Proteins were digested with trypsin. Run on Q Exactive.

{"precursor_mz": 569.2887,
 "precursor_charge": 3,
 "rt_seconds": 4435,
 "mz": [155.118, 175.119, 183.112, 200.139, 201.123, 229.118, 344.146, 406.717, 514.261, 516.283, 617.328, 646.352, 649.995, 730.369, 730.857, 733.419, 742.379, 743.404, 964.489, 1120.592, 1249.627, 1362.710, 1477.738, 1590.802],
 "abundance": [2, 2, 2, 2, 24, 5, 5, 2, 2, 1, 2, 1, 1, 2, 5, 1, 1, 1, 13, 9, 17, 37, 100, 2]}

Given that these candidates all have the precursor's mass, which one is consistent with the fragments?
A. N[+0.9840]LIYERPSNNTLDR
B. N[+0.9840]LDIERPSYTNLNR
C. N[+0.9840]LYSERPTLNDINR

B fits best.

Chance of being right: 95%
Peak assignments: 175.119 = y1 | 201.123 = a2 | 229.118 = b2 | 344.146 = b3 | 514.261 = int. DIER | 516.283 = y4 | 617.328 = y5 | 730.369 = y12-H2O++ | 730.857 = y12-NH3++ | 742.379 = b6 | 964.489 = y8 | 1120.592 = y9 | 1249.627 = y10 | 1362.710 = y11 | 1477.738 = y12 | 1590.802 = y13